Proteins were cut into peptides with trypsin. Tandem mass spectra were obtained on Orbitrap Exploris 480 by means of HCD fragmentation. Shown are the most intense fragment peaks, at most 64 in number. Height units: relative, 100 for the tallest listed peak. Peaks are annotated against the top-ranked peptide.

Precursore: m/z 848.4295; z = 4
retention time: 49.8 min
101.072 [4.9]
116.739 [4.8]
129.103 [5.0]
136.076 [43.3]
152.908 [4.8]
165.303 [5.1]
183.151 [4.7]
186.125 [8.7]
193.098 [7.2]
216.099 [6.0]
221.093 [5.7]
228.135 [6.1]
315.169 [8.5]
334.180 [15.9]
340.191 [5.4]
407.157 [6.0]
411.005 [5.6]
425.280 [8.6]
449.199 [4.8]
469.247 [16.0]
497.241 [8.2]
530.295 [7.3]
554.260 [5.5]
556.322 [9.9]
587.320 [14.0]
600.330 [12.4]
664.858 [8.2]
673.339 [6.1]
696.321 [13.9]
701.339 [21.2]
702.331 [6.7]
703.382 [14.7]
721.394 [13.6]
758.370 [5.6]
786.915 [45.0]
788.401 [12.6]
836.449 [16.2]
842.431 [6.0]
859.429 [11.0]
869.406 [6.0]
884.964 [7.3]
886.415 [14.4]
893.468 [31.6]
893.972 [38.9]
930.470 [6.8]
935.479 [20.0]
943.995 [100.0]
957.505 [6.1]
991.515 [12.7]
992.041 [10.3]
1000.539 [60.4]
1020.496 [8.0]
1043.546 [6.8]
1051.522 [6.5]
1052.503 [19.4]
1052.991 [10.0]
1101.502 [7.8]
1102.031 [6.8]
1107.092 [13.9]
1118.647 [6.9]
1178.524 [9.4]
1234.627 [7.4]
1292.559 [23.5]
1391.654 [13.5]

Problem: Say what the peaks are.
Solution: y5 530.295 | y6 +G 587.320 | y8 +SN 788.401 | y9 +A 859.429 | y10 +A 930.470 | y11 +L 1043.546 | y12++ +R 600.330 | y13++ +E 664.858 | y14++ +L 721.394 | y15++ +M 786.915 | y16++ +V 836.449 | y17++ +N 893.468 | y18++ +T 943.995 | y19++ +I 1000.539 | y21++ +NV 1107.092 | b3 +IGY 334.180 | b4 +Y 497.241 | b5 +G 554.260 | b6 +F 701.339 | b8 +GQ 886.415 | b10 +YE 1178.524 | b11 +N 1292.559 | b12 +V 1391.654 | y1-H2O 129.103 | y2-H2O 186.125 | y3-NH3 315.169 | y17-NH3++ 884.964 | y18-NH3++ 935.479 | y19-H2O++ 991.515 | a4 469.247 | a6 673.339 | internal-GY-CO 193.098 | internal-TN 216.099 | internal-GY 221.093 | internal-YEN 407.157 | Q immonium 101.072 | Y immonium 136.076 | y17++ 13C 893.972

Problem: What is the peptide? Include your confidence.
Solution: {"IGYYGFGQYENVITNVMLERLAASNGPTQGK": 0.99}

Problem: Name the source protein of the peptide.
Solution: Quinone-modifying oxidoreductase subunit QmoA (SAMN02745219_03059, A0A1M6L541, Desulfofundulus thermosubterraneus), residues 197 to 227.

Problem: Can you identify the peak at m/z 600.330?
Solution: That peak, m/z 600.330, is y12++: the last 12 residues (RLAASNGPTQGK), charge 2+.

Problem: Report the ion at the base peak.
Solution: At m/z 943.995: y18++, corresponding to the last 18 residues (TNVMLERLAASNGPTQGK), charge 2+.

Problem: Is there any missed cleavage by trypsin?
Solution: The sequence shows 1: after R20.